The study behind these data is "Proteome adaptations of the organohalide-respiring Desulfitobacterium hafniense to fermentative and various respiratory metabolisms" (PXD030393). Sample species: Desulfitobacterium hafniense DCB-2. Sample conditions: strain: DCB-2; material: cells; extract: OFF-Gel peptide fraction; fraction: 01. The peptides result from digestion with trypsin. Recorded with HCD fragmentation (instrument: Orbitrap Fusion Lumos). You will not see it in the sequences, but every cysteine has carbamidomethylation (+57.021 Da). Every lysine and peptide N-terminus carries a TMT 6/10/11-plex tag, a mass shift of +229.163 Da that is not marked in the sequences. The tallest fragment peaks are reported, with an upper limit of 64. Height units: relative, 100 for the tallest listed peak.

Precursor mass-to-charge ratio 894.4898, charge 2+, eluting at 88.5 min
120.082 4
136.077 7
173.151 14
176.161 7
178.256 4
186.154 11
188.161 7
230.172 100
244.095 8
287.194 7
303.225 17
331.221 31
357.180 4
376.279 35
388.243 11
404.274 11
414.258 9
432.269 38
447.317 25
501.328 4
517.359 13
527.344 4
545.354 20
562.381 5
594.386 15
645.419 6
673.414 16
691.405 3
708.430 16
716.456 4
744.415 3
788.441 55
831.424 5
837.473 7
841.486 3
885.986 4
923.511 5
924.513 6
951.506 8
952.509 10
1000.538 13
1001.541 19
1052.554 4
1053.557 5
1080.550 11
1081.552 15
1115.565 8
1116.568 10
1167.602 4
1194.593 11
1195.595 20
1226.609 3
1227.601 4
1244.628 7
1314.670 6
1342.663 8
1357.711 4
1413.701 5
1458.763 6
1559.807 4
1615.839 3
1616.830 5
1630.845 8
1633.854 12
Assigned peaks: 376.279 (y1); 447.317 (y2); 594.386 (y3); 708.430 (y4); 837.473 (y5); 1000.538 (y6); 1115.565 (y7); 331.221 (b1); 432.269 (b2); 545.354 (b3); 673.414 (b4); 788.441 (b5); 951.506 (b6); 1080.550 (b7); 1194.593 (b8); 691.405 (y4-NH3); 1226.609 (y8-NH3); 414.258 (b2-H2O); 527.344 (b3-H2O); 303.225 (a1); 404.274 (a2); 517.359 (a3); 645.419 (a4); 923.511 (a6); 1052.554 (a7); 244.095 (int. QD); 357.180 (int. LQD); 120.082 (imm F); 136.077 (imm Y); 230.172 (intact tag); 924.513 (a6 isotope); 1116.568 (y7 isotope)
Leading candidate: TTLQDYENFAK
Confidence: 0.99
PTMs: only the fixed ones
Formula: C75[13C]8H128N16[15N]2O25
Precursor error: +8.0 ppm
Matched intensity: 69%
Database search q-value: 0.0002
From protein: Glycine betaine methyltransferase (mtgB, Q24SP7)
Residues: 112-122
Stretches of unproven order: none